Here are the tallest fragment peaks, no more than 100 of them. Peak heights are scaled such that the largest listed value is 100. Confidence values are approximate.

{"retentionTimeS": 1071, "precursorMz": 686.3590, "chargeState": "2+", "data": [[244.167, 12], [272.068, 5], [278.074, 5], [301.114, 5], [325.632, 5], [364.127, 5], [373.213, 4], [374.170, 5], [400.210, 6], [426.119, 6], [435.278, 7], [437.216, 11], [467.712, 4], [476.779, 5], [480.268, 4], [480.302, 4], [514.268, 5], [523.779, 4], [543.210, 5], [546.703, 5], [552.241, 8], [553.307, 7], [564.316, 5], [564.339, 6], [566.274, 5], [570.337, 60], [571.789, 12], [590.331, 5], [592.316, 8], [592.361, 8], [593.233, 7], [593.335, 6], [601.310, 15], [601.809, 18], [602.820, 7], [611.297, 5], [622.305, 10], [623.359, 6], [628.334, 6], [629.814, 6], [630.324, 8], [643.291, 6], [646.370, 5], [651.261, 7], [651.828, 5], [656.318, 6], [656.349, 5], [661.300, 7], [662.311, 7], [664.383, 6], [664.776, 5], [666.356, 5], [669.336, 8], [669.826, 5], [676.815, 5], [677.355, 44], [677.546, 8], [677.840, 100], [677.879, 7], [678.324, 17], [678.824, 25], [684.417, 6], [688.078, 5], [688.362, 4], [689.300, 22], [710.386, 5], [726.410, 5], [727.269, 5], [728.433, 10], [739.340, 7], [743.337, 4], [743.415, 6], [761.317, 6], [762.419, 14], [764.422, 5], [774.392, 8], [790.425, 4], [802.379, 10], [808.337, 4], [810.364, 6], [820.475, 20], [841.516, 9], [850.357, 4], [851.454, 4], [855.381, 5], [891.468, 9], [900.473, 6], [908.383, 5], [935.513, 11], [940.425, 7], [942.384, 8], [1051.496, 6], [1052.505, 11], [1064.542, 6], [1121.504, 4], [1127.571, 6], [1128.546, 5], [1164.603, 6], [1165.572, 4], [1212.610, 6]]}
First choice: LGHEDHIPGQVR[Methyl]
Reliability: good, 85%
Mods: methylation on R12
Formula: C59H94N20O18
Precursor mass error: -1.5 ppm
Cleavages seen: 7 of 11
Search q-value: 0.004
Precursor neutral mass: 1370.703 Da
Assignments: 437.216: b4 | 523.779: y9-H2O 2+ | 552.241: b5 | 553.307: y5-NH3 | 570.337: y5 | 601.310: y10 2+ | 601.809: y10 2+ isotope | 629.814: y11 2+ | 661.300: a6 | 677.355: precursor-H2O 2+ | 677.840: precursor-NH3 2+ | 689.300: b6 | 774.392: a7 | 802.379: b7 | 820.475: y7 | 935.513: y8 | 1064.542: y9 | 1165.572: b11-H2O

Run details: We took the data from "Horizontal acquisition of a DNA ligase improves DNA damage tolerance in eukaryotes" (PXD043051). The sample was taken from Adineta vaga. Experimental condition: material: whole animal soluble protein extract. Proteolytic enzyme: trypsin. What were the spectra measured on? timsTOF Pro.